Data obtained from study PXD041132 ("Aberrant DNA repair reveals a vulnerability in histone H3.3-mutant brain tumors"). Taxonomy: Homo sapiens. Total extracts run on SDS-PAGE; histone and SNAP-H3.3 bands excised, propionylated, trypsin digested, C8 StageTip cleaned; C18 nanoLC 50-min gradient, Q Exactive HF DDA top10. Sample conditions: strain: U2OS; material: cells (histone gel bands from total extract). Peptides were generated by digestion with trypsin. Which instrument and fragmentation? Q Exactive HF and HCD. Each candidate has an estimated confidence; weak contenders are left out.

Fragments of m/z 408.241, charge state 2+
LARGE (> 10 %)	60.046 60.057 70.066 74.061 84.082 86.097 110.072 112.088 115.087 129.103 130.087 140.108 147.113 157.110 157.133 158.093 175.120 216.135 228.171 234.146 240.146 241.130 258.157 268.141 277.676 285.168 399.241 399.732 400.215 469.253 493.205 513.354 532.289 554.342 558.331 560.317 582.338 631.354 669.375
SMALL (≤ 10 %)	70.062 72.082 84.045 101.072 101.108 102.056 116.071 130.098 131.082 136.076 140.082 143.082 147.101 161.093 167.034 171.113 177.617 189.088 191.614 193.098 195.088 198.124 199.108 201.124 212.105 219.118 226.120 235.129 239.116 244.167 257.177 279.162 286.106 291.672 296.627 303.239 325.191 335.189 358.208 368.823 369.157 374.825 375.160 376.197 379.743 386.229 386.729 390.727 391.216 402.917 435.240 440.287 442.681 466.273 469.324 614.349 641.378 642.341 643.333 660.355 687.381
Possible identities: {"TRPNLSK": "80%"}
Measured neutral mass: 814.467 Da
Identified fragments: 84.082 -> immonium K-NH3, 129.103 -> y1-H2O, 86.097 -> immonium L/I, 147.113 -> y1, 70.066 -> immonium P, 469.253 -> b4, 130.087 -> y1-NH3, 234.146 -> y2, 60.046 -> immonium S, 554.342 -> a5, 582.338 -> b5, 241.130 -> b2-NH3, 74.061 -> a1, 399.732 -> prec-NH3^2+, 669.375 -> b6, 112.088 -> immonium R-NH3, 399.241 -> prec-H2O^2+, 240.146 -> b2-H2O, 216.135 -> y2-H2O, 258.157 -> b2, 558.331 -> y5, 641.378 -> a6, 101.108 -> immonium K, 335.189 -> b6^2+, 291.672 -> b5^2+, 325.191 -> PNL internal, 235.129 -> b4^2+